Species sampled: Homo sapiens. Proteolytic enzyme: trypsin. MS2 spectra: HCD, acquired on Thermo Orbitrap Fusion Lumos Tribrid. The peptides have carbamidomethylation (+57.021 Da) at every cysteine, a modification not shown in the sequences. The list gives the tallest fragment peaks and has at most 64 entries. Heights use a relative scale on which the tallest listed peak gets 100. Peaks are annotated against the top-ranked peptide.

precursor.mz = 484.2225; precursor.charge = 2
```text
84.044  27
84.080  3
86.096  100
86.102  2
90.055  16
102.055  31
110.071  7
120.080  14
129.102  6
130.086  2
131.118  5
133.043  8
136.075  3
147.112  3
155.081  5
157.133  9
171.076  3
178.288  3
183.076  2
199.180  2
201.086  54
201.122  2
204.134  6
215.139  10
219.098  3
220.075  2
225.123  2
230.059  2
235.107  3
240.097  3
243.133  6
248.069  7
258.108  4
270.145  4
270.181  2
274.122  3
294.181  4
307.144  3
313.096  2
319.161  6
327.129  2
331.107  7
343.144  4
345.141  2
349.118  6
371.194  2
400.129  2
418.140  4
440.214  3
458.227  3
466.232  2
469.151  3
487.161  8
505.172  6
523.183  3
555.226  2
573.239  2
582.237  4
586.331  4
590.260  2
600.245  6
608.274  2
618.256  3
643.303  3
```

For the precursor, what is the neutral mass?
966.430 Da, from (m/z − 1.00728) × 2.

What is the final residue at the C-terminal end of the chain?
A (alanine).

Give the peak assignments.
90.06 → y1 +A
219.10 → y2 +E
248.07 → b2 +CS
349.12 → b3 +T
523.18 → b5 +SS
201.09 → y2-H2O
230.06 → b2-H2O
331.11 → b3-H2O
418.14 → b4-H2O
505.17 → b5-H2O
618.26 → b6-H2O
133.04 → a1
220.08 → a2
201.12 → internal-SL
215.14 → internal-LE-CO
225.12 → internal-LE-H2O
243.13 → internal-LE
84.04 → immonium E-H2O
86.10 → immonium L/I
102.06 → immonium E

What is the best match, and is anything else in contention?
#1 CSTSSLLEA	confident, 98%

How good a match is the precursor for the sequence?
Against the calculated m/z of 484.2237, the error is -2.4 ppm.

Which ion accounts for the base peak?
Peak at m/z 86.096, assigned immonium L/I: the immonium ion of leucine or isoleucine.

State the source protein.
Serotransferrin (TF, P02787), residues 684 to 692.